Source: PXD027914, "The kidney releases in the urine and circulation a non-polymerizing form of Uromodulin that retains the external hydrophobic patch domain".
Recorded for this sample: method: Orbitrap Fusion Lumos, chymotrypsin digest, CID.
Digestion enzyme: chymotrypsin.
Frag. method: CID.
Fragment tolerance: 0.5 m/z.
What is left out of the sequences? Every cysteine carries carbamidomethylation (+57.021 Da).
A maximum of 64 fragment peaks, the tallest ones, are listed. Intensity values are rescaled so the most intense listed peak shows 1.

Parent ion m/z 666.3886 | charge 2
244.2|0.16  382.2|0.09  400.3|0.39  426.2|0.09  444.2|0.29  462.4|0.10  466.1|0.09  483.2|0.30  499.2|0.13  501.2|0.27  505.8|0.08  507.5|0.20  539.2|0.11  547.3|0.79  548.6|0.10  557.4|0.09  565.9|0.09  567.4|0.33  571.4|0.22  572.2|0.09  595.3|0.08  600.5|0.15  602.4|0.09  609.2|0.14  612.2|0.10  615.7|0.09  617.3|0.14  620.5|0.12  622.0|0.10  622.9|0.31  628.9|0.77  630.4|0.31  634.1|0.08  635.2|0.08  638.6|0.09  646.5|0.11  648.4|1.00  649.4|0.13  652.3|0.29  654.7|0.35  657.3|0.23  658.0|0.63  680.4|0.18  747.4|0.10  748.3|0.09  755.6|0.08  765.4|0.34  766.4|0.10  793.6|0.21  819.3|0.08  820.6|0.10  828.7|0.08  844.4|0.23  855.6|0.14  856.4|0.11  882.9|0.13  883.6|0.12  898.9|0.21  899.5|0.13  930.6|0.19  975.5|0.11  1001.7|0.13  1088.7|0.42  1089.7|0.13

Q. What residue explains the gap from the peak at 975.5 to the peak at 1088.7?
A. A gap of 113.2 fits leucine or isoleucine (L/I), residue mass 113.1.

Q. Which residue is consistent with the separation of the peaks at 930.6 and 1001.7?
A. The gap comes to 71.1. The residue that fits is alanine (A), residue mass 71.0.

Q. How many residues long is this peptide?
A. Number of residues: 12.

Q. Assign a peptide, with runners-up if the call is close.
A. NSEAHLLPILPK [almost certain]

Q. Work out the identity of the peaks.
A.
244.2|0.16 [y2+]  382.2|0.09 [?]  400.3|0.39 [?]  426.2|0.09 [?]  444.2|0.29 [?]  462.4|0.10 [?]  466.1|0.09 [?]  483.2|0.30 [?]  499.2|0.13 [?]  501.2|0.27 [?]  505.8|0.08 [?]  507.5|0.20 [?]  539.2|0.11 [b5+]  547.3|0.79 [?]  548.6|0.10 [?]  557.4|0.09 [?]  565.9|0.09 [y10++]  567.4|0.33 [y5+]  571.4|0.22 [?]  572.2|0.09 [?]  595.3|0.08 [?]  600.5|0.15 [?]  602.4|0.09 [?]  609.2|0.14 [?]  612.2|0.10 [?]  615.7|0.09 [?]  617.3|0.14 [?]  620.5|0.12 [?]  622.0|0.10 [?]  622.9|0.31 [?]  628.9|0.77 [?]  630.4|0.31 [?]  634.1|0.08 [?]  635.2|0.08 [?]  638.6|0.09 [?]  646.5|0.11 [?]  648.4|1.00 [?]  649.4|0.13 [?]  652.3|0.29 [b6+]  654.7|0.35 [?]  657.3|0.23 [precursor-H2O++]  658.0|0.63 [?]  680.4|0.18 [y6+]  747.4|0.10 [b7-H2O+]  748.3|0.09 [?]  755.6|0.08 [?]  765.4|0.34 [b7+]  766.4|0.10 [b7+ isotope]  793.6|0.21 [y7+]  819.3|0.08 [?]  820.6|0.10 [?]  828.7|0.08 [?]  844.4|0.23 [b8-H2O+]  855.6|0.14 [?]  856.4|0.11 [?]  882.9|0.13 [?]  883.6|0.12 [?]  898.9|0.21 [?]  899.5|0.13 [?]  930.6|0.19 [y8+]  975.5|0.11 [b9+]  1001.7|0.13 [y9+]  1088.7|0.42 [b10+]  1089.7|0.13 [b10+ isotope]